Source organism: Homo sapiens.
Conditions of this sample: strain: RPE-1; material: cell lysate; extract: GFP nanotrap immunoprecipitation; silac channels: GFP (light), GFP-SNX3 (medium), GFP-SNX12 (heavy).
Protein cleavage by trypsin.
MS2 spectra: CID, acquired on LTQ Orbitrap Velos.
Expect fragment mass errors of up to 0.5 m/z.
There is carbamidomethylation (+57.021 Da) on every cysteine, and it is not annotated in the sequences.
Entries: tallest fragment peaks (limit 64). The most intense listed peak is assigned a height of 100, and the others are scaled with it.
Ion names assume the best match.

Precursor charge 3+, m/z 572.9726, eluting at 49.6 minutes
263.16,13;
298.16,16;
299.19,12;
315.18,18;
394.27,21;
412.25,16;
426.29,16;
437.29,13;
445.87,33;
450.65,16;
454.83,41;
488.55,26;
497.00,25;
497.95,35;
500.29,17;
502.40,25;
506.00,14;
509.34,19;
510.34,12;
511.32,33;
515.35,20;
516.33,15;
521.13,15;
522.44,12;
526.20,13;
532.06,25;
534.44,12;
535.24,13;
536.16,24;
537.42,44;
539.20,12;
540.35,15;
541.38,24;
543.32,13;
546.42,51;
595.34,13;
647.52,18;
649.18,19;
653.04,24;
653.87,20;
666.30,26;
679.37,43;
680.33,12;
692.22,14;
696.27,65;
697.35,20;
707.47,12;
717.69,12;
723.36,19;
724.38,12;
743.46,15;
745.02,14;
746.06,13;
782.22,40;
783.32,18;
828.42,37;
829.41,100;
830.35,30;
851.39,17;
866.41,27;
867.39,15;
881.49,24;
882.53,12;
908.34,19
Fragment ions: 412.25 y3 | 696.27 y6 | 866.41 y8 | 497.95 y9++ | 526.20 y10++ | 647.52 y12++ | 666.30 b5 | 723.36 b6 | 851.39 b7 | 426.29 b7++ | 908.34 b8 | 454.83 b8++ | 782.22 b14++ | 535.24 b4-H2O | 536.16 b4-NH3 | 445.87 b8-H2O++ | 511.32 y4 or b9++ | 697.35 y6 iso1 | 867.39 y8 iso1
Proposed sequence: QR(+10)EELGQGLQGVEQK(+8)
Estimated confidence: confident, 99%
Other candidates: none in contention
Modifications: a heavy SILAC label on R2 and a heavy SILAC label on K15 | Formula: C58[13C]12H119N17[15N]6O26 | Calculated monoisotopic mass: 1715.8921 Da | Precursor mass error: +2.2 ppm | Intensity explained: 34% | Bond coverage: 8 of 14 | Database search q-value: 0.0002 | Source protein: Cytoskeleton-associated protein 4 (CKAP4, Q07065) | Protein's organism: Homo sapiens | Neutral mass: 1715.896 Da | Residues whose order the peaks leave open: Q1-E3, E4-L5, Q10-V12, E13-Q14